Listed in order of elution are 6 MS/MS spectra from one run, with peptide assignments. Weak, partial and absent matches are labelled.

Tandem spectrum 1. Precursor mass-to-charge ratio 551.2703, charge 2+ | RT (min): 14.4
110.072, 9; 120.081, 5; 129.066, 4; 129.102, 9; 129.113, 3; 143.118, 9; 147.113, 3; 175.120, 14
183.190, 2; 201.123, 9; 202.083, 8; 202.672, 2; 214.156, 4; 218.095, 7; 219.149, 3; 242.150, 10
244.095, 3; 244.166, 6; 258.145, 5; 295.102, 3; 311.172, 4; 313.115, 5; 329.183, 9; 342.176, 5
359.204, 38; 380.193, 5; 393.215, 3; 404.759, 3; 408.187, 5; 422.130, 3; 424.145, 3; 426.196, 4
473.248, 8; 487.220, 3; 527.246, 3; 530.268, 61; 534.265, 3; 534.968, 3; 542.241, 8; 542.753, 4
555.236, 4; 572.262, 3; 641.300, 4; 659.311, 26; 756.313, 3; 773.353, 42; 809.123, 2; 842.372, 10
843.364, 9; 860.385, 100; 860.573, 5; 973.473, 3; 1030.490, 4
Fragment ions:
175.12  y1
359.20  y3
473.25  y4
530.27  y5
659.31  y6
773.35  y7
860.39  y8
973.47  y9
1030.49  y10
129.07  b2
242.15  b3
329.18  b4
572.26  b6
342.18  y3-17
641.30  y6-18
842.37  y8-18
843.36  y8-17
311.17  b4-18
426.20  b5-17
555.24  b6-17
214.16  a3
542.75  precursor-17(2+)
201.12  int(IS)
202.08  int(SN)
244.10  int(NE)
258.15  int(GIS)
129.11  Imm-R
Shortlist:
1. AGISNEGNP(+15.99)AR - 75%

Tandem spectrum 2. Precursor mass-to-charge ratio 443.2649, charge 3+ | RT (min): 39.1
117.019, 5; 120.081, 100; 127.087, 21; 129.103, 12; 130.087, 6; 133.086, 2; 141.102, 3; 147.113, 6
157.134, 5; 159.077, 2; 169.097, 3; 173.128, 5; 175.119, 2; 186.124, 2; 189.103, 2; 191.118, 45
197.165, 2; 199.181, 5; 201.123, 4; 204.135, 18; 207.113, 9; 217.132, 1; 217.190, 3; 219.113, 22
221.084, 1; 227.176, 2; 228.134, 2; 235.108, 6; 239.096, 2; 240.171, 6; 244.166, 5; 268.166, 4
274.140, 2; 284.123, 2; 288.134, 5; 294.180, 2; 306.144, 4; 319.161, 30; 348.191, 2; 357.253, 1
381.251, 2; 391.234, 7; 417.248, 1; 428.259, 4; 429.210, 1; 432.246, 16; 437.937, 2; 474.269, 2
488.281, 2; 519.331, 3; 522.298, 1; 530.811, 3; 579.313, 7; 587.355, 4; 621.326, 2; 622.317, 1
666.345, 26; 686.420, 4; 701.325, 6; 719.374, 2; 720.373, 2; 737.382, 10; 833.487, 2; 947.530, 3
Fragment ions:
147.11  y1
294.18  y2
391.23  y3
519.33  y4
833.49  y7
417.25  y7(2+)
947.53  y8
474.27  y8(2+)
530.81  y9(2+)
587.36  y10(2+)
268.17  b2
381.25  b3
129.10  y1-18
130.09  y1-17
522.30  y9-17(2+)
127.09  a1
240.17  a2
429.21  int(NSQV)
120.08  Imm-F
Shortlist:
1. (+57.02)-PIINSQVKPFK - 75%

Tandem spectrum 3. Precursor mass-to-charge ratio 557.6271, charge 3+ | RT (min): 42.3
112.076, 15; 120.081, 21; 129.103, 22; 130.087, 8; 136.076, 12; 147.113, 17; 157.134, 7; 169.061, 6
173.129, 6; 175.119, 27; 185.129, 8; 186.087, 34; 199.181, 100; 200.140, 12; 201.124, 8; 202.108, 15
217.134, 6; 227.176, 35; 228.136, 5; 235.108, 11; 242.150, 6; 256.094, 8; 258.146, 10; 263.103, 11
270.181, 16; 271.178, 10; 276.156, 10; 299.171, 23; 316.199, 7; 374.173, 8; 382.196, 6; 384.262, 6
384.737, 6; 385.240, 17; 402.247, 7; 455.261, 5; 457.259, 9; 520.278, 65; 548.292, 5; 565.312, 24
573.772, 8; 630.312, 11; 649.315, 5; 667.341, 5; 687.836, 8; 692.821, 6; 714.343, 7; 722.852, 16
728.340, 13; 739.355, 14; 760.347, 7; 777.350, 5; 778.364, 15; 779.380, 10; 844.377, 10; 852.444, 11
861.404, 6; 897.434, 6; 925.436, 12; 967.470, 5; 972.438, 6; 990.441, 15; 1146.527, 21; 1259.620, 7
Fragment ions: none
Shortlist: unknown

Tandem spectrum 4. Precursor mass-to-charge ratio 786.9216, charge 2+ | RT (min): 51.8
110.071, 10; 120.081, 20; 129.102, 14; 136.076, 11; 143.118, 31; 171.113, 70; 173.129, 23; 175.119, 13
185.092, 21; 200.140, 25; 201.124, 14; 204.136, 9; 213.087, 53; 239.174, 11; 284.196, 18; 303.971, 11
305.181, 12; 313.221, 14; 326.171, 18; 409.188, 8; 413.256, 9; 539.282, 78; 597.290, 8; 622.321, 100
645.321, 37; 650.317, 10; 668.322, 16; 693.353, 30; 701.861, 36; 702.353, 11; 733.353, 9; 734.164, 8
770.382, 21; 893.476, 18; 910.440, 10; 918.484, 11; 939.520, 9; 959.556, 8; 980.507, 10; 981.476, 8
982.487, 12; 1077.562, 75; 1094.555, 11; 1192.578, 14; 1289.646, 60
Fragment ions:
204.14  y2
305.18  y3
622.32  y6
693.35  y7
893.48  y9
1077.56  y11
539.28  y11(2+)
1192.58  y12
1289.65  y13
645.32  y13(2+)
701.86  y14(2+)
171.11  b2
284.20  b3
129.10  y1-18
143.12  a2
173.13  int(SL-28)
185.09  int(P(+15.99)A)
201.12  int(SL)
213.09  int(PD)
326.17  int(LPD)
597.29  int(PDP(+15.99)ASL)
136.08  Imm-Y
Shortlist:
1. AVLPDP(+15.99)ASLAPGYTGK - 60%

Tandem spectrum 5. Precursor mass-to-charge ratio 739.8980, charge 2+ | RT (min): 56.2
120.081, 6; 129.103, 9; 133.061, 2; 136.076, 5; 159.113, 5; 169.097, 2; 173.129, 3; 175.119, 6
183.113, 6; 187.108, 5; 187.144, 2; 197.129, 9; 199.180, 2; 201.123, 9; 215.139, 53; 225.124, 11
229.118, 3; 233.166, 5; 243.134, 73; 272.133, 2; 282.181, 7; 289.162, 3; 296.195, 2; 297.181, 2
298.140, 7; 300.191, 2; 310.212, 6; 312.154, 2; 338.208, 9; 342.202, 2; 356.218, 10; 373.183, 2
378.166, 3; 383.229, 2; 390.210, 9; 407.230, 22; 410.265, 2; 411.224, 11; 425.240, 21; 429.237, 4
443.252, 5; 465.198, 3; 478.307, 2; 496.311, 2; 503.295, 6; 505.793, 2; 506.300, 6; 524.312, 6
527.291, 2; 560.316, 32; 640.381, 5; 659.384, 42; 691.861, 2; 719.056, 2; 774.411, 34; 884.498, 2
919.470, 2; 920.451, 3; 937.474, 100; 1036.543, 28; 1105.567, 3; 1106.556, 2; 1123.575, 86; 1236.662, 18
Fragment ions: none
Shortlist: not identified

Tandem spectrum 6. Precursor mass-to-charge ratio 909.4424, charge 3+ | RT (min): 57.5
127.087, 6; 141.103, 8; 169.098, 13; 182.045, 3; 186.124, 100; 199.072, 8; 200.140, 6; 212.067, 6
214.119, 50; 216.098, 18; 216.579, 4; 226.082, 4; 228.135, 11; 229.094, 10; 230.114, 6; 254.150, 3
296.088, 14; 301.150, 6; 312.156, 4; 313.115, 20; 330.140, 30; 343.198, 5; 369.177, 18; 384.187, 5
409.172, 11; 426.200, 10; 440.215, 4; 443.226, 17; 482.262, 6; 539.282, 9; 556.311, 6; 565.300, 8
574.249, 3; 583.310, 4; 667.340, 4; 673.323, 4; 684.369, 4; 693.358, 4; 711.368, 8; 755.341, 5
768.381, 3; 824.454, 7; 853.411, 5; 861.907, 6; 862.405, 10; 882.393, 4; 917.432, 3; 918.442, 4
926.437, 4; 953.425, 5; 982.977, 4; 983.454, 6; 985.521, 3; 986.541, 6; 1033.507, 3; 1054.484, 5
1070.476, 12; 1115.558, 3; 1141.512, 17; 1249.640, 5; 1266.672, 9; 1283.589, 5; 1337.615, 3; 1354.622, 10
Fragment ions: none
Shortlist: no confident match

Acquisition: Protease used: trypsin. Recorded with HCD fragmentation (instrument: Q Exactive).